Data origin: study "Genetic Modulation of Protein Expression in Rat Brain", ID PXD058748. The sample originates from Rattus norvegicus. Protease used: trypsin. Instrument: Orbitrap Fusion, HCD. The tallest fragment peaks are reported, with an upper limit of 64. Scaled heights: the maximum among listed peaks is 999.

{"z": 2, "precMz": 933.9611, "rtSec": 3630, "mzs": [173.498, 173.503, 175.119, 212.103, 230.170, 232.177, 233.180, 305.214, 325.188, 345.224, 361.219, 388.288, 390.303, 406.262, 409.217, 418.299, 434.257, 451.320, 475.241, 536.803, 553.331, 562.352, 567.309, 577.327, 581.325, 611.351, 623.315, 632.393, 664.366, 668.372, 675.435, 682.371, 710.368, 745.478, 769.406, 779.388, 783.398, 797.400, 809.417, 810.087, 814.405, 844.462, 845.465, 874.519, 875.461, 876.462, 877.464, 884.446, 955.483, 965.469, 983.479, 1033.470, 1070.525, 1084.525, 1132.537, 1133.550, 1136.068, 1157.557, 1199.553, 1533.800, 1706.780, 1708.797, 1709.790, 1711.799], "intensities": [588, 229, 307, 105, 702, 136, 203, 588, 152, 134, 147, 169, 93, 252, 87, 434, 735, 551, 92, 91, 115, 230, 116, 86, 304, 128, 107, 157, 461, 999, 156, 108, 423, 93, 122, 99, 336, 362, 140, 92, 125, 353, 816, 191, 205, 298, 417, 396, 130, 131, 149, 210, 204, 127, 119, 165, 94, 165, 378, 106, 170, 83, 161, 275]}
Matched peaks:
ion	m/z
y1	451.320
y2	611.351
y3	668.372
y4	783.398
y5	884.446
y6	1070.525
y7	1157.557
b1	434.257
b2	581.325
b3	710.368
b4	797.400
b5	983.479
b6	1084.525
b7	1199.553
b4-H2O	779.388
b5-H2O	965.469
a1	406.262
a2	553.331
a3	682.371
a4	769.406
a5	955.483
whole tag	305.214
Top candidate: [+304.2071]-EFESWTDGC[+57.0215]K[+304.2071]
Probability: 99%
Not ruled out: none found
Monoisotopic mass: 1865.9115 Da | Explained intensity: 43% | Bonds covered: 9 of 9 | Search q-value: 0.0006 | Measured neutral mass: 1865.908 Da | Order not shown by the fragments: none